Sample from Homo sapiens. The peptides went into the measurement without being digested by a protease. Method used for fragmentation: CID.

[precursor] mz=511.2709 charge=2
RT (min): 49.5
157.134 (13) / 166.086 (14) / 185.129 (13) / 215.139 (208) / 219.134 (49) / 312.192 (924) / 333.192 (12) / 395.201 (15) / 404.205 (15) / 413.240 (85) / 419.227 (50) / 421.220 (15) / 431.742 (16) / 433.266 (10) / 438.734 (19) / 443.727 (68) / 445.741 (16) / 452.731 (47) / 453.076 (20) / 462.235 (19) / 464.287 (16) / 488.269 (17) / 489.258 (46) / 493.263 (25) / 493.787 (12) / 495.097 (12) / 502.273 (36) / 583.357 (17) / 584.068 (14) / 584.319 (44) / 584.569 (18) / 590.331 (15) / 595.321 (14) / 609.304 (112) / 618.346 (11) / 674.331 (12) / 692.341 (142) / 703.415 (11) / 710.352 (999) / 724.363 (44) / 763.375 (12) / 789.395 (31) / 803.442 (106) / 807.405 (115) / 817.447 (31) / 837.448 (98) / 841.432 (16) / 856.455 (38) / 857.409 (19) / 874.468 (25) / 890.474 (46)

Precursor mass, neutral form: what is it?
It comes to 1020.527 Da, via (m/z − 1.00728) × 2.

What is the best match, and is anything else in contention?
FGKEFTPPV
Confidence: 99%

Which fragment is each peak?
y2: 215.139
y3: 312.192
b3: 333.192
b7-H2O²⁺: 395.201
b7²⁺: 404.205
y4: 413.240
b8-H2O²⁺: 443.727
b8²⁺: 452.731
b4: 462.235
b5: 609.304
b6-H2O: 692.341
b6: 710.352
b7-H2O: 789.395
b7: 807.405
y7: 817.447
y8-H2O: 856.455
y8: 874.468

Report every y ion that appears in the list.
y2, y3, y4, y7 and y8.

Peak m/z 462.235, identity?
Assignment for m/z 462.235: b4, i.e. the first 4 residues (FGKE), charge 1+.

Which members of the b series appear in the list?
b3, b4, b5, b6, b7 and b8.